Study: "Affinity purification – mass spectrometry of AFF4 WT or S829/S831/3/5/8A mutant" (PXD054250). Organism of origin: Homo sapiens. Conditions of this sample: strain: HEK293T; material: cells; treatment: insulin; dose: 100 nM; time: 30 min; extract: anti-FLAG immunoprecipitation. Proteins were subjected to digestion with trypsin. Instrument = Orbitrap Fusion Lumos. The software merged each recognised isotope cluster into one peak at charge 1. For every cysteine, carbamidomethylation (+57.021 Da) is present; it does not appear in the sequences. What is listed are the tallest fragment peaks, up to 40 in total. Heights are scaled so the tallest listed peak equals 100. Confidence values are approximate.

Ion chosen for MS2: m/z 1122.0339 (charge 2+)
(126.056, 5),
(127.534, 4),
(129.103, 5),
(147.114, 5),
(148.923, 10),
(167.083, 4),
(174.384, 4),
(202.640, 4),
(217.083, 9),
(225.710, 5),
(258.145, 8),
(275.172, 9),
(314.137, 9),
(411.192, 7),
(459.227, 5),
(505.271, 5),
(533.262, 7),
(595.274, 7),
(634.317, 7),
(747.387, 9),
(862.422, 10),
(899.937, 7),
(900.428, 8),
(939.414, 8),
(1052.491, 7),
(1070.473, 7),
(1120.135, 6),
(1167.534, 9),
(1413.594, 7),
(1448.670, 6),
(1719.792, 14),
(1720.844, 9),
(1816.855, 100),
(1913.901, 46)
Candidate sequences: {"TDLPPPSSESEQIDLTEEQK": "confident"}
PTMs: none; Molecular formula: C94H151N23O40; Calculated monoisotopic mass: 2242.0489 Da; Error: +2.0 ppm; Matched intensity: 67%; Bonds covered: 10 of 19; Organism: Homo sapiens; Measured neutral mass: 2242.053 Da; Order not fixed by the main ion series: T1-D2, P6-S8, E9-I13, L15-T16
Peaks accounted for:
* 147.114 = y1
* 275.172 = y2
* 533.262 = y4
* 747.387 = y6
* 862.422 = y7
* 1448.670 = y12
* 1719.792 = y15
* 1816.855 = y16
* 1913.901 = y17
* 217.083 = b2
* 129.103 = y1-18
* 258.145 = y2-17
* 899.937 = y16-18^2
* 900.428 = y16-17^2
* 595.274 = internal-PPPSSE